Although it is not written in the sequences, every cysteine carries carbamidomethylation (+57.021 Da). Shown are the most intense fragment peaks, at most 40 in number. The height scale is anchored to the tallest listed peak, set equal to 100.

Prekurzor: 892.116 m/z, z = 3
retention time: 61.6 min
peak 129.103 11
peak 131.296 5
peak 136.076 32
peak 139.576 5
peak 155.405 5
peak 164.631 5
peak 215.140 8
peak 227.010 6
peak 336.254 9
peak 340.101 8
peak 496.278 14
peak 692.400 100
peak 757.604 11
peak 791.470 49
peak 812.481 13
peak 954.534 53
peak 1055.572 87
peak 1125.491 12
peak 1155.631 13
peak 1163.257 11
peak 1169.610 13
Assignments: 496.278: y4, 692.400: y6, 791.470: y7, 954.534: y8, 1055.572: y9, 129.103: y1-H2O, 215.140: internal TL, 136.076: imm Y
Peptide: NEDEDSPNKLYTLVTYVPVTTFK isolated at M+1
Match confidence: 0.60
Alternative assignments: anything else (0.40)
Observed mass: 2673.326 Da (M+1 peak)

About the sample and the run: Origin (species): Homo sapiens. Proteolysis: trypsin. Frag. method: HCD.